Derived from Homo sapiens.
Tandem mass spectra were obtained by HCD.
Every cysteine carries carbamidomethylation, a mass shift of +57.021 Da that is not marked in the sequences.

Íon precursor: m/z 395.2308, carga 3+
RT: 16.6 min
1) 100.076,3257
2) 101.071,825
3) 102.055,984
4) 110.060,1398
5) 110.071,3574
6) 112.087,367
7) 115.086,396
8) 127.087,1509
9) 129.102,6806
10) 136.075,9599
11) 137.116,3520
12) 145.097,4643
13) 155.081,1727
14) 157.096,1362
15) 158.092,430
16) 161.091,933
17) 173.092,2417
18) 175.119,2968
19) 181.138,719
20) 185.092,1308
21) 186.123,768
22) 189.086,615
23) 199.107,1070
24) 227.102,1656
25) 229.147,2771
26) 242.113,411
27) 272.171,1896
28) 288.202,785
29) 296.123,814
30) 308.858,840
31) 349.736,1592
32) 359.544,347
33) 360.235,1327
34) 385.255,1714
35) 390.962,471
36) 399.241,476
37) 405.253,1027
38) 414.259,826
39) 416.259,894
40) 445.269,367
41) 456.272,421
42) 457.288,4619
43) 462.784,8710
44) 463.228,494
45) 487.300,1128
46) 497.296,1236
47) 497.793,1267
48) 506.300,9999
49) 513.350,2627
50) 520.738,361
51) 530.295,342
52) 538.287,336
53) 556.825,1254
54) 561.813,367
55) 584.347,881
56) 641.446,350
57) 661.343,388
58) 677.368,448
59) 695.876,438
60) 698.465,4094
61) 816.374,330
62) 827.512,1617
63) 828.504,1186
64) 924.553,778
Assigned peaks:
175.119,y1
272.171,y2
385.255,y3
513.350,y4
641.446,y5
698.465,y6
349.736,y6 2+
827.512,y7
414.259,y7 2+
924.553,y8
462.784,y8 2+
308.858,y8 3+
506.300,y9 2+
556.825,y10 2+
173.092,b2
158.092,y1-NH3
405.253,y7-H2O 2+
497.296,y9-H2O 2+
497.793,y9-NH3 2+
155.081,b2-H2O
242.113,b3-H2O
145.097,a2
157.096,int(SP-CO)
161.091,int(TS-CO)
185.092,int(SP)
186.123,int(GK)
189.086,int(TS)
199.107,int(PE-CO)
227.102,int(PE)
102.055,imm. E
112.087,imm. R-NH3
Best hit: ATSPEGKKLPR (99%)
Mods: none
Mass error: -1.3 ppm
Backbone bonds with an ion: 10 of 10
Protein: Elongation factor 2 (EEF2, P13639)